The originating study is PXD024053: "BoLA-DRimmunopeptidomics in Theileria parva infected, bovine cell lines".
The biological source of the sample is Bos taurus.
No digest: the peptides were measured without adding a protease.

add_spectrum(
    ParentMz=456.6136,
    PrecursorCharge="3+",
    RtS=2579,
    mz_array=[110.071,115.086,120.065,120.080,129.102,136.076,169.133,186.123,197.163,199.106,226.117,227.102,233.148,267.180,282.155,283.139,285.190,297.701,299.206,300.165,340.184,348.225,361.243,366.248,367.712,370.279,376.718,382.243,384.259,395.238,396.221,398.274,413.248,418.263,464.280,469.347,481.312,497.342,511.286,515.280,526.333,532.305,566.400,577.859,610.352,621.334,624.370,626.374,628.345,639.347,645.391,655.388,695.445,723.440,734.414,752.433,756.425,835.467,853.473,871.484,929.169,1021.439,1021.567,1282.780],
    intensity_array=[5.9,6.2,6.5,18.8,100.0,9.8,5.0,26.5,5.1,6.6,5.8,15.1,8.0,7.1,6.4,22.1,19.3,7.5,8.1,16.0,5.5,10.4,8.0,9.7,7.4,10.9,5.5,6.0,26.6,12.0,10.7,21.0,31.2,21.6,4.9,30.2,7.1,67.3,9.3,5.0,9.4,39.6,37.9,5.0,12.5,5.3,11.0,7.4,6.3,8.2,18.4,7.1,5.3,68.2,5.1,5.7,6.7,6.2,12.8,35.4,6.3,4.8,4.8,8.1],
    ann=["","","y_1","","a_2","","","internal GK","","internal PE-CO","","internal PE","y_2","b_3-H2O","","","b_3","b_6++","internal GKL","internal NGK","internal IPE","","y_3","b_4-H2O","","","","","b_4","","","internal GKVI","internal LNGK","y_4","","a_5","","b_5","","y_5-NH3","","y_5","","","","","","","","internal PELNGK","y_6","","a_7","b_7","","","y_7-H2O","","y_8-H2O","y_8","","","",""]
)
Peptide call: VGKVIPELNGKLT
Probability: 99%
Next best: none in contention
PTMs: none; Elemental formula: C62H110N16O18; Calculated mass: 1366.8184 Da; Error: +0.4 ppm; Intensity explained: 67%; Protein's organism: Bos taurus